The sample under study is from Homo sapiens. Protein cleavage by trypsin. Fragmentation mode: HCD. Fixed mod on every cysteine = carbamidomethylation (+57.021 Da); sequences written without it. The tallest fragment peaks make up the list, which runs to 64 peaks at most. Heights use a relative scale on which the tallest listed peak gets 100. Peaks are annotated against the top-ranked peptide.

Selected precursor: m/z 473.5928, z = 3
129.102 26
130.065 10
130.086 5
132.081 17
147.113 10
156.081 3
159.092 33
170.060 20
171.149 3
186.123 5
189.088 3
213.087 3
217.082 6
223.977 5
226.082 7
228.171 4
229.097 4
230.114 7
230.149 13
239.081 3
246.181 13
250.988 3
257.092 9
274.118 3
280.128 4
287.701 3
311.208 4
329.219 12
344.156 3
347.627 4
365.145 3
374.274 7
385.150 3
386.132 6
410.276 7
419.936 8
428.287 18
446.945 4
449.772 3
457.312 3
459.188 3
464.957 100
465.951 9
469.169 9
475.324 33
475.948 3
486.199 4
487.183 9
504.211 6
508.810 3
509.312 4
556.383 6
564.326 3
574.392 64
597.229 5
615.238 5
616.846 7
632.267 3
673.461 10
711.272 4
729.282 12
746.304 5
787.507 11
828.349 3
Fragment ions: {"y5": 574.392, "W immonium": 159.092, "y4": 475.324, "y1-H2O": 129.102, "int(VVTK)": 428.287, "y2": 246.181, "int(TK)": 230.149, "int(VTK)": 329.219, "b6-NH3": 729.282, "y7": 787.507, "y6": 673.461, "y1": 147.113, "y3": 374.274, "y11 2+": 616.846, "int(TQ)": 230.114, "b4": 504.211, "int(SE)": 217.082, "y5-H2O": 556.383, "y1-NH3": 130.086, "b5-NH3": 615.238, "b6": 746.304, "y2-H2O": 228.171, "b4-H2O": 486.199, "int(VTK-H2O)": 311.208, "y9 2+ 13C": 509.312, "int(TQN)": 344.156, "int(SE-CO)": 189.088, "y5 2+": 287.701, "y8-NH3 2+": 449.772, "y9 2+": 508.810, "b5": 632.267, "y4-H2O": 457.312, "b3-H2O": 385.150, "b2": 274.118, "y10-H2O 2+": 564.326, "b7-NH3": 828.349}
ID: WSETQNVVTKVK [99%]
Modifications: none | Calculated mass: 1417.7565 Da | Mass error: +0.0 ppm | Matched intensity: 57% | Bond coverage: 11 of 11 | Source protein: Coiled-coil domain-containing protein 43 (CCDC43, Q96MW1) | Measured neutral mass: 1417.757 Da | Order not fixed by the main ion series: none